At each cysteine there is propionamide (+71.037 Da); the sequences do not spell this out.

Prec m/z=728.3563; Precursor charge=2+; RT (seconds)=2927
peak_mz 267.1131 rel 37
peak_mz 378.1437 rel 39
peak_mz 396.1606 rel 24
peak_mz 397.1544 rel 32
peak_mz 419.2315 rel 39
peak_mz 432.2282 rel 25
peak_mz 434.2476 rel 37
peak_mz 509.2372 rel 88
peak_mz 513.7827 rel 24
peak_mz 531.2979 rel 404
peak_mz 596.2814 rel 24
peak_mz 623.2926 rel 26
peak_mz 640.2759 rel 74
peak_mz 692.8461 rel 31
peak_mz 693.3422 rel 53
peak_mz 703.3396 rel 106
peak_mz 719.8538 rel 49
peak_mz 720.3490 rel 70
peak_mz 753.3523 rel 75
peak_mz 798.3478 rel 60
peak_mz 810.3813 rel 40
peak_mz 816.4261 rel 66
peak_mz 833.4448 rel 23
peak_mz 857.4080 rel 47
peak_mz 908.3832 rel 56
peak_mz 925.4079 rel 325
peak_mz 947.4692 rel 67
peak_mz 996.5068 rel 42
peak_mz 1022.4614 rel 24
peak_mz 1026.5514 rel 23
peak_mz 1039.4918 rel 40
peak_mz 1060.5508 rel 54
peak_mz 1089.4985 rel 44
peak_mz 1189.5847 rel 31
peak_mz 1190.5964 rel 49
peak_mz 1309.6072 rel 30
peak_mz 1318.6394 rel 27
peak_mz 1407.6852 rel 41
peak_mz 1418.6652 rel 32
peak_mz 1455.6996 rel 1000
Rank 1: HEELMLGDPCLK, 0.99
Modifications: only the fixed ones | Matched intensity: 75% | Bonds covered: 10 of 11 | Protein match: Bifunctional glutamate/proline--tRNA ligase (EPRS1, P07814) | Protein's organism: Homo sapiens | Neutral mass: 1454.698 Da | Order not shown by the fragments: C10-L11
Ion assignments:
precursor	1455.6996
y4	531.2979
b8	925.4079
y6	703.3396
b4	509.2372
b6	753.3523
b5	640.2759
y8	947.4692
y7	816.4261
y9	1060.5508
b7	810.3813
b3-H2O	378.1437
b2	267.1131
y3	434.2476
y10	1189.5847
b11	1309.6072
y11	1318.6394
b9	1022.4614

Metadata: The sample was taken from Homo sapiens. The sample: material: cerebral cortex; clinical group: chronic traumatic encephalopathy; extract: sarkosyl-insoluble fraction. The digest was prepared with trypsin. Tandem mass spectra were obtained on timsTOF Pro.